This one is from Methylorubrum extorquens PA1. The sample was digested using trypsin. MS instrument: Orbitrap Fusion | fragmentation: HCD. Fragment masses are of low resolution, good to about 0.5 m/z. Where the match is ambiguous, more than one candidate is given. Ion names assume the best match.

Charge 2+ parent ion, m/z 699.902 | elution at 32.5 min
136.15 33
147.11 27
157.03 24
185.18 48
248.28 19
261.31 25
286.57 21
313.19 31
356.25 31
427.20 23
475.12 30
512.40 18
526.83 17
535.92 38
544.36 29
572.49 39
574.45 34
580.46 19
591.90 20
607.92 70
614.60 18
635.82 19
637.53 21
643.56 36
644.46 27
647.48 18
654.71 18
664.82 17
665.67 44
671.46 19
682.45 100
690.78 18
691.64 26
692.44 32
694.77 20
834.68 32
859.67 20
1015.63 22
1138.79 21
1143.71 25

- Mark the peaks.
  147.11 y1, 157.03 a2, 185.18 b2, 261.31 y2, 313.19 b4, 356.25 y3-H2O or a5, 512.40 a7, 572.49 y11^2+, 607.92 y12^2+, 643.56 y13^2+, 690.78 p-H2O^2+, 859.67 y7, 1015.63 y9, 1138.79 b12, 1143.71 y11

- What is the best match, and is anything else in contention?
  - IAAGAGVKVEEINK	confident, 99%

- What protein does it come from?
  Signal recognition particle protein (ffh, B7KZ54), residues 402 to 415.

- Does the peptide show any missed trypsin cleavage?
  1; cleavage was missed after K8.

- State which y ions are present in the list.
  y1, y2, y7, y9, y11, y12 and y13.

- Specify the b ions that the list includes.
  b2, b4 and b12.